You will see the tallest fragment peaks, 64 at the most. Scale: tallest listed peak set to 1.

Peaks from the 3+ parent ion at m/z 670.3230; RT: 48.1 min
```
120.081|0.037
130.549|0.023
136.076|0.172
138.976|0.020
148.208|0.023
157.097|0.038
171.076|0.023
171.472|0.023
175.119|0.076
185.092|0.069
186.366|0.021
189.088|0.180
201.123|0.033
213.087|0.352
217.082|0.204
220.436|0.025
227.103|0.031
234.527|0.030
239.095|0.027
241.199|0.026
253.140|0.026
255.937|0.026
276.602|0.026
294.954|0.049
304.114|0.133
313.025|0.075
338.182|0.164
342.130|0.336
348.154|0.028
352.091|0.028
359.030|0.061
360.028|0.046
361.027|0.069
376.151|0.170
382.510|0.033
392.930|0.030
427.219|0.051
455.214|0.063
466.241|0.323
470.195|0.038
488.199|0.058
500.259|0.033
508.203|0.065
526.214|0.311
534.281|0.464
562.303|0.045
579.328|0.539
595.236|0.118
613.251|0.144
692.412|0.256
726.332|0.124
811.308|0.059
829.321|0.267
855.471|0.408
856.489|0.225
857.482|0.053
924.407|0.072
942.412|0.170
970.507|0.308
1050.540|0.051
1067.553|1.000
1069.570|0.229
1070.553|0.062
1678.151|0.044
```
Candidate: SESPSPEDIPDYLLQYR
Conf.: 99%
Modifications: none | Formula: C89H133N21O32 | Mass error: +2.3 ppm | Intensity explained: 75% | Bonds covered: 12 of 16 | Protein: RNA polymerase II elongation factor ELL3 (ELL3, Q9HB65) | Position in protein: 276-292 | Measured neutral mass: 2007.947 Da
Fragment matches:
```
120.081|0.037 "unknown"
130.549|0.023 "unknown"
136.076|0.172 "Imm-Y"
138.976|0.020 "unknown"
148.208|0.023 "unknown"
157.097|0.038 "int(SP-CO)"
171.076|0.023 "unknown"
171.472|0.023 "unknown"
175.119|0.076 "y1"
185.092|0.069 "int(SP)"
186.366|0.021 "unknown"
189.088|0.180 "a2"
201.123|0.033 "unknown"
213.087|0.352 "int(PD)"
217.082|0.204 "b2"
220.436|0.025 "unknown"
227.103|0.031 "int(PE)"
234.527|0.030 "unknown"
239.095|0.027 "unknown"
241.199|0.026 "unknown"
253.140|0.026 "unknown"
255.937|0.026 "unknown"
276.602|0.026 "unknown"
294.954|0.049 "unknown"
304.114|0.133 "b3"
313.025|0.075 "unknown"
338.182|0.164 "y2"
342.130|0.336 "int(PED)"
348.154|0.028 "unknown"
352.091|0.028 "unknown"
359.030|0.061 "unknown"
360.028|0.046 "unknown"
361.027|0.069 "unknown"
376.151|0.170 "int(PDY)"
382.510|0.033 "unknown"
392.930|0.030 "unknown"
427.219|0.051 "unknown"
455.214|0.063 "int(PEDI)"
466.241|0.323 "y3"
470.195|0.038 "unknown"
488.199|0.058 "b5"
500.259|0.033 "unknown"
508.203|0.065 "unknown"
526.214|0.311 "int(PSPED)"
534.281|0.464 "y8++"
562.303|0.045 "y4-NH3"
579.328|0.539 "y4"
595.236|0.118 "unknown"
613.251|0.144 "unknown"
692.412|0.256 "y5"
726.332|0.124 "unknown"
811.308|0.059 "b8-H2O"
829.321|0.267 "b8"
855.471|0.408 "y6"
856.489|0.225 "unknown"
857.482|0.053 "unknown"
924.407|0.072 "unknown"
942.412|0.170 "b9"
970.507|0.308 "y7"
1050.540|0.051 "unknown"
1067.553|1.000 "y8"
1069.570|0.229 "unknown"
1070.553|0.062 "unknown"
1678.151|0.044 "unknown"
```

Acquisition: Origin (species): Homo sapiens. Fragmentation mode: HCD.